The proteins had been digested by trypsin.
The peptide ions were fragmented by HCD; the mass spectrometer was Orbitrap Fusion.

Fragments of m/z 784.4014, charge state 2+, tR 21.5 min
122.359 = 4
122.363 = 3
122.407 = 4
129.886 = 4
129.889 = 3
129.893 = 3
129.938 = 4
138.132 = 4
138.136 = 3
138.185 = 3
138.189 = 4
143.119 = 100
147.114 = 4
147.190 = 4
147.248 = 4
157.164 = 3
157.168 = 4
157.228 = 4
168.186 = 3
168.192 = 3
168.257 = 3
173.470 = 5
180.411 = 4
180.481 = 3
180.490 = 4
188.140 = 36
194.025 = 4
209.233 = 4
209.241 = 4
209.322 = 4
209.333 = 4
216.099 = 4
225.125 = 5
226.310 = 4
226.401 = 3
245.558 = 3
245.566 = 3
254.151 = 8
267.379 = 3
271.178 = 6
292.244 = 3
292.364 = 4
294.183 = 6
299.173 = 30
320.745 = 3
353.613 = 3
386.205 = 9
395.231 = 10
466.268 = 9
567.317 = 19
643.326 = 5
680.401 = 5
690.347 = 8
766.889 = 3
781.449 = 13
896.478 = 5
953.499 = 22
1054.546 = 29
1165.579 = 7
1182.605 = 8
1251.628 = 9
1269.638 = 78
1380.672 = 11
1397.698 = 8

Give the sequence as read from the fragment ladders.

Precursor: m/z 784.4014; charge: 2+; neutral mass: 1566.788 Da.

y ions, from the C-terminus, starting at water plus a proton (19.018):
y1 147.114: +128.096 = K
y2 294.183: +147.069 = F
y3 395.231: +101.048 = T
y4 466.268: +71.037 = A
y5 567.317: +101.049 = T
y6 680.401: +113.084 = L/I
y7 781.449: +101.048 = T
y8 896.478: +115.029 = D
y9 953.499: +57.021 = G
y10 1054.546: +101.047 = T
y11 1182.605: +128.059 = Q
y12 1269.638: +87.033 = S
y13 1397.698: +128.060 = Q
Between the last y ion and the whole peptide (MH+): 170.10 = L/I with the terminal +57.02

b series, read from the N-terminus, starting from a proton (1.007):
b 299.173: +298.166 = a gap, not read here
b 386.205: +87.032 = S

(cam)-IQSQTGDTITATFK matches; calculated mass 1566.789 Da. Telling L from I takes more than these masses.

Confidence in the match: strong, 85%
Fragment assignments:
  147.114 y(1)
  294.183 y(2)
  395.231 y(3)
  466.268 y(4)
  567.317 y(5)
  680.401 y(6)
  781.449 y(7)
  896.478 y(8)
  953.499 y(9)
  1054.546 y(10)
  1182.605 y(11)
  1269.638 y(12)
  1397.698 y(13)
  299.173 b(2)
  386.205 b(3)
  1165.579 y(11)-NH3
  1251.628 y(12)-H2O
  1380.672 y(13)-NH3
  690.347 y(13)-H2O 2+
  143.119 a(1)
  271.178 a(2)
  216.099 int(QS)